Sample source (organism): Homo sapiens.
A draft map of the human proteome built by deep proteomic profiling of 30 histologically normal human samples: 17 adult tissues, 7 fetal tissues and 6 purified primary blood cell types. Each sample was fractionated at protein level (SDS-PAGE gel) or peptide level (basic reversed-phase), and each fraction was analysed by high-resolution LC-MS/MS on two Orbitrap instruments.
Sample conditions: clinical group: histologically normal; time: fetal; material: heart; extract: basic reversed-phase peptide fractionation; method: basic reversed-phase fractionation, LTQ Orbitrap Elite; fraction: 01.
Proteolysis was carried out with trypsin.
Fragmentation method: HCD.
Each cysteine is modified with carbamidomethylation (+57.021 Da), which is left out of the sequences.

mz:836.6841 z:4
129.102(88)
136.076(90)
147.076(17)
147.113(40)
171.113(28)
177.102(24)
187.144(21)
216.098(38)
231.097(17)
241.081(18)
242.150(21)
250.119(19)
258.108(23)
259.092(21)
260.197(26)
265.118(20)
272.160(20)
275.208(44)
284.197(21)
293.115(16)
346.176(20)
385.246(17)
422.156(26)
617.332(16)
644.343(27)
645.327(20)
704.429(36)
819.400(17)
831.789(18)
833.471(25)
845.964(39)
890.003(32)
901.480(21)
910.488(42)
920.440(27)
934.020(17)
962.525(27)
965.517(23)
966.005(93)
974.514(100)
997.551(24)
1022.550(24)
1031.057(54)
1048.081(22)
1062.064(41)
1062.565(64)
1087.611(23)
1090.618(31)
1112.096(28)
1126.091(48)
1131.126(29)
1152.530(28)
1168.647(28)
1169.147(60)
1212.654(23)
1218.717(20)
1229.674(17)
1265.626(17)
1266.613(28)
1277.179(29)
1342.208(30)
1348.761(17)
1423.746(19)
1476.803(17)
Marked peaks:
  147.113 y1
  275.208 y2
  704.429 y7
  833.471 y8
  962.525 y9
  1090.618 y10
  1218.717 y11
  1476.803 y13
  845.964 y15++
  910.488 y16++
  974.514 y17++
  1031.057 y18++
  1087.611 y19++
  1131.126 y20++
  1212.654 y21++
  1277.179 y22++
  171.113 b2
  284.197 b3
  385.246 b4
  920.440 b8
  129.102 y1-H2O
  901.480 y16-H2O++
  965.517 y17-H2O++
  966.005 y17-NH3++
  1022.550 y18-NH3++
  644.343 b6-H2O
  645.327 b6-NH3
  1152.530 b10-H2O
  1265.626 b11-H2O
  1266.613 b11-NH3
  216.098 TN internal
  231.097 ET internal
  241.081 EE-H2O internal
  242.150 IQ internal
  258.108 QE internal
  259.092 EE internal
  265.118 YE-CO internal
  272.160 GIT internal
  293.115 YE internal
  422.156 YEE internal
  136.076 immonium Y
Putative IDs:
  IGITNYEEYSLIQETIEEKKEEGTGTLKK: 0.99
Modifications: none
Molecular formula: C147H239N35O53
Calculated mass: 3342.7082 Da
Intensity explained: 68%
Bond coverage: 19 of 28
Source protein: Talin-2 (TLN2, Q9Y4G6)
Species: Homo sapiens
Measured neutral mass: 3342.707 Da